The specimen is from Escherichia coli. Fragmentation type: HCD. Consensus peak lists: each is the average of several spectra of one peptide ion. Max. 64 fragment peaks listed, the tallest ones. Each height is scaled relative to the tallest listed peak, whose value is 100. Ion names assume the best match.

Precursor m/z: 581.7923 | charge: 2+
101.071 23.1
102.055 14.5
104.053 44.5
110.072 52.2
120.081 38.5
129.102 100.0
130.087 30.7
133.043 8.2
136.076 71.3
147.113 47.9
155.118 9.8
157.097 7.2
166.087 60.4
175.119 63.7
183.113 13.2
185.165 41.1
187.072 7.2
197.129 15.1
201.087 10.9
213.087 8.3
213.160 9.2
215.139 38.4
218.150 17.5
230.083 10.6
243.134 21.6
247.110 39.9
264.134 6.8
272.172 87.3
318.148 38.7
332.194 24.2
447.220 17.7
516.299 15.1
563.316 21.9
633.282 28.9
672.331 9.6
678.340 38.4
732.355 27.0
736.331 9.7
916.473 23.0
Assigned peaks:
| m/z | ion |
|---|---|
| 147.113 | y1 |
| 332.194 | y4 |
| 447.220 | y5 |
| 633.282 | y7 |
| 732.355 | y8 |
| 916.473 | y10 |
| 247.110 | b2 |
| 318.148 | b3 |
| 129.102 | y1-H2O |
| 130.087 | y1-NH3 |
| 183.113 | b2-CH4SO |
| 102.055 | E immonium |
| 104.053 | M immonium |
Call: VM[Oxidation]ALVGEN[Deamidated]GAGK (99%)
Modifications: oxidation on M2 and deamidation on N8; Monoisotopic mass: 1161.5700 Da; Residues whose order the peaks leave open: V1-M2, G6-E7, G9-G11